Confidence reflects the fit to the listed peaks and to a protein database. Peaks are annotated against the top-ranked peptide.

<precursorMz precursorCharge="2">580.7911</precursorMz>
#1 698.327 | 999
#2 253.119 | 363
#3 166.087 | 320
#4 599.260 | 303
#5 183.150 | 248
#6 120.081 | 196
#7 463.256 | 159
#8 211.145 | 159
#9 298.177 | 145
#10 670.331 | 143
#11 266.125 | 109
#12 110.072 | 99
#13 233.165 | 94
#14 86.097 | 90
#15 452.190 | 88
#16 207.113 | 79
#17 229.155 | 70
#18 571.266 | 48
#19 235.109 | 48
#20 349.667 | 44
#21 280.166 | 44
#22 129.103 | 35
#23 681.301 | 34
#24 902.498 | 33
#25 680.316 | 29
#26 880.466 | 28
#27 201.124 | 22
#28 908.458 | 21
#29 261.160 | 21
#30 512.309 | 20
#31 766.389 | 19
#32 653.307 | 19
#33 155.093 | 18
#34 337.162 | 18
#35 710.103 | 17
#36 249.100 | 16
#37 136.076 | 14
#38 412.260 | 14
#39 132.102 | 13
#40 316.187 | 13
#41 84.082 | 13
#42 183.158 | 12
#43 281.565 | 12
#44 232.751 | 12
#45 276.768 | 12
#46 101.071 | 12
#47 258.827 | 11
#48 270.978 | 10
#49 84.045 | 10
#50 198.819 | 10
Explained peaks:
| m/z | ion |
|---|---|
| 166.087 | y1 +F |
| 253.119 | y2 +S |
| 463.256 | y4 +PI |
| 266.125 | b2 +HQ |
| 337.162 | b3 +A |
| 452.190 | b4 +D |
| 599.260 | b5 +F |
| 698.327 | b6 +V |
| 349.667 | b6^2 |
| 908.458 | b8 +PI |
| 235.109 | y2-H2O |
| 249.100 | b2-NH3 |
| 680.316 | b6-H2O |
| 681.301 | b6-NH3 |
| 571.266 | a5 |
| 670.331 | a6 |
| 880.466 | a8 |
| 183.150 | int(PI-CO) |
| 201.124 | int(IS) |
| 211.145 | int(PI) |
| 280.166 | int(PIS-H2O) |
| 298.177 | int(PIS) |
| 84.045 | imm. Q-NH3 |
| 86.097 | imm. L/I |
| 101.071 | imm. Q |
| 110.072 | imm. H |
| 120.081 | imm. F |
Putative IDs:
  HQADFVPISF 99%
Modified residues: none
Calculated mass: 1159.5662 Da
Precursor error: +1.2 ppm
Explained intensity: 87%
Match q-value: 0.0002
Protein: Molybdenum cofactor sulfurase (MOCOS, Q96EN8)
Organism: Homo sapiens
Observed mass: 1159.568 Da
Stretches of unproven order: H1-Q2, P7-I8

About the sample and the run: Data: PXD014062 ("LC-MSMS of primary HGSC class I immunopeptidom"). The sample was taken from Homo sapiens. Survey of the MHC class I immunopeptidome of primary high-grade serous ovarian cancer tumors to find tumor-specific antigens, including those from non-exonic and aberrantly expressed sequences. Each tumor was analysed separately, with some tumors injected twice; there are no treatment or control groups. Sample conditions: material: ovarian tumor tissue; clinical group: high-grade serous ovarian carcinoma; extract: MHC class I immunoprecipitated peptides (W6/32). Data were acquired on peptides that had not been treated with a protease. The mass spectrometer was Q Exactive HF.